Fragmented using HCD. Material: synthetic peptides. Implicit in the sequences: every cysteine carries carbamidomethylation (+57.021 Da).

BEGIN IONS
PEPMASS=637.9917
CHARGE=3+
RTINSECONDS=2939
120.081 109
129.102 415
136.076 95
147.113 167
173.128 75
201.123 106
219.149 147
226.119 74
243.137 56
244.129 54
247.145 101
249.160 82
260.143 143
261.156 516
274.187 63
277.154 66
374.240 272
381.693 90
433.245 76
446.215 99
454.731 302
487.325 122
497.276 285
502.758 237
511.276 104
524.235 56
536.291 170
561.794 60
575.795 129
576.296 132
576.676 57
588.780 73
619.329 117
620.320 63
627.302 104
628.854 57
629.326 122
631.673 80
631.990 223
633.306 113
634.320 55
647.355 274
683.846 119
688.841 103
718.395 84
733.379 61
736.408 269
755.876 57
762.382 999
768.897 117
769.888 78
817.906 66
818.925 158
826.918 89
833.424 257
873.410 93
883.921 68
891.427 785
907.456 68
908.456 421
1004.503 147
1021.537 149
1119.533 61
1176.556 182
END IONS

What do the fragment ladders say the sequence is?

Precursor record: m/z 637.9917 | charge 3+ | neutral mass 1910.953 Da.

y ions read from the C-terminal end; the starting point is water plus a proton (19.018):
y1 147.113: +128.095 = K
y2 261.156: +114.043 = N
y3 374.240: +113.084 = L/I
y4 487.325: +113.085 = L/I
y5 647.355: +160.030 = C(+57.02)
y6 762.382: +115.027 = D
y7 891.427: +129.045 = E
y8 1004.503: +113.076 = L/I
y9 1119.533: +115.030 = D
y10 1176.556: +57.023 = G
The whole peptide (MH+) lies 735.40 above the last y ion, matching residues left unassigned

The b-ion series, read from the N-terminus, with a start of 1.007 (one proton):
b2 260.143: +259.136 = a gap, perhaps K + M
b4 536.291: +276.148 = a gap, perhaps L/I + Y
b6 736.408: +200.117 = a gap, perhaps L/I + S, or T + V
b8 908.456: +172.048 = a gap, perhaps D + G
b9 1021.537: +113.081 = L/I

Partial sequence: <259.136><276.148><200.117>GDLEDCLLNK. Each L may be isoleucine.

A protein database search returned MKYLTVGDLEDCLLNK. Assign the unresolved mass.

259.136 = MK (calculated 259.135)
276.148 = YL (calculated 276.147)
200.117 = TV (calculated 200.116)
Peptide mass: 1910.948 Da (calculated).

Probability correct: 99%
Peak annotations: y1-H2O at 129.102 | immonium Y at 136.076 | y1 at 147.113 | int(TV-CO) at 173.128 | int(TV) at 201.123 | y2-NH3 at 244.129 | int(YL-CO) at 249.160 | b2 at 260.143 | y2 at 261.156 | int(YL) at 277.154 | y3 at 374.240 | y6++ at 381.693 | y7++ at 446.215 | b8++ at 454.731 | y4 at 487.325 | y8++ at 502.758 | b9++ at 511.276 | b4 at 536.291 | b10++ at 575.795 | b10++ iso1 at 576.296 | y10++ at 588.780 | b5-H2O at 619.329 | precursor-H2O+++ at 631.990 | b11++ at 633.306 | y5 at 647.355 | y12++ at 688.841 | b6-H2O at 718.395 | b6 at 736.408 | y6 at 762.382 | y14++ at 826.918 | y7-H2O at 873.410 | y7 at 891.427 | b8 at 908.456 | y8 at 1004.503 | b9 at 1021.537 | y9 at 1119.533 | y10 at 1176.556